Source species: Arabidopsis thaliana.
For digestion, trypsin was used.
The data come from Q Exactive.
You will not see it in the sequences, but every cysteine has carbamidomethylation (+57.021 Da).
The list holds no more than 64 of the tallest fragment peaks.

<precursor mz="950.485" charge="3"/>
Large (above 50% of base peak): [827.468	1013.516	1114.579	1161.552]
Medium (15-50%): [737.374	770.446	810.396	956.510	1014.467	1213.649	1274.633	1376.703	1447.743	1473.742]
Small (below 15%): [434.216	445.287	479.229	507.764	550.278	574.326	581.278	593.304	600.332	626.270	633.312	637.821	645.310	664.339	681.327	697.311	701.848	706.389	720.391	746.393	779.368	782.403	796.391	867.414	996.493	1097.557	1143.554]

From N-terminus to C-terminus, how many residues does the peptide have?
26 residues long.

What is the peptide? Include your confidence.
* LAM[Oxidation]FAM[Oxidation]LGFFIQAYVTGEGPVENLAK: 99%

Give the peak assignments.
574.326 -> y5; 770.446 -> y7 +PV; 827.468 -> y8 +G; 956.510 -> y9 +E; 1013.516 -> y10 +G; 1114.579 -> y11 +T; 1213.649 -> y12 +V; 1376.703 -> y13 +Y; 1447.743 -> y14 +A; 479.229 -> b4; 550.278 -> b5 +A; 697.311 -> b6 +M[Oxidation]; 810.396 -> b7 +L; 867.414 -> b8 +G; 1014.467 -> b9 +F; 1161.552 -> b10 +F; 1274.633 -> b11 +I; 1473.742 -> b13 +QA; 996.493 -> y10-NH3; 1097.557 -> y11-NH3; 633.312 -> b6-CH4SO; 746.393 -> b7-CH4SO; 1143.554 -> b10-H2O; 782.403 -> a7

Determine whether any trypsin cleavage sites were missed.
There are none.

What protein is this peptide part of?
Chlorophyll a-b binding protein CP26, chloroplastic (LHCB5, Q9XF89), residues 231 to 256; number of other genes with the same peptide: 2.

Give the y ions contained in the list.
y5, y7, y8, y9, y10, y11, y12, y13 and y14.

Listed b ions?
b4, b5, b6, b7, b8, b9, b10, b11 and b13.